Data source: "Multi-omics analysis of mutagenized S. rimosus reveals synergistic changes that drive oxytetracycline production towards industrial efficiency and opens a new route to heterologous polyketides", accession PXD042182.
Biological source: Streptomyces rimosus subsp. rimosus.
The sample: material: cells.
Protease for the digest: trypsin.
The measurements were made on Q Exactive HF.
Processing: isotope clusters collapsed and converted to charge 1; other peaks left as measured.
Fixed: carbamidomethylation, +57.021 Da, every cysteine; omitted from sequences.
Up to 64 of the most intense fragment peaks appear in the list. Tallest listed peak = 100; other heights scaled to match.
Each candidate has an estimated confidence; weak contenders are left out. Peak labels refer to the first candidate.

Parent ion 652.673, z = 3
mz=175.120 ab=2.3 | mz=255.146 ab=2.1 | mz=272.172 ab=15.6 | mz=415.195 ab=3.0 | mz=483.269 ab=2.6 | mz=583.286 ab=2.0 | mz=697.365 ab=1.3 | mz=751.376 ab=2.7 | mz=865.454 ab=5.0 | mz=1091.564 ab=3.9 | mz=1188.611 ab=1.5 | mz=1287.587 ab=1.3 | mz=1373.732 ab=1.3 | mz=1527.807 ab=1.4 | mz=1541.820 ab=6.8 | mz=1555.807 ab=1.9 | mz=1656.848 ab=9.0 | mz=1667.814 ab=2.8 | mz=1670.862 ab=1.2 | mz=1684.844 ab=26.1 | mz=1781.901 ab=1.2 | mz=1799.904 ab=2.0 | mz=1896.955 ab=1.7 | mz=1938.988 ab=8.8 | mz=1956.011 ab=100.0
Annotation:
175.120	y1 +R
272.172	y2 +P
697.365	y6
865.454	y8 +PA
1373.732	y13
1541.820	y15 +PA
1670.862	y16 +E
1799.904	y17 +E
415.195	b3 +REE
583.286	b5 +PA
751.376	b7 +PA
1091.564	b10 +PSR
1188.611	b11 +P
1555.807	b15
1684.844	b16 +E
1781.901	b17 +P
255.146	y2-17
1667.814	b16-17
1527.807	a15
1656.848	a16
1956.011	precursor
Call: REEPAPAPSRPAPQAEPR, confident, 99%
Modifications: none
Molecular formula: C83H134N28O27
Monoisotopic mass: 1954.9973 Da
Intensity explained: 93%
Bond coverage: 11 of 17
Organism: Streptomyces rimosus
Precursor neutral mass: 1954.997 Da
Order not fixed by the main ion series: P4-A5, P6-A7, P8-R10, P13-A15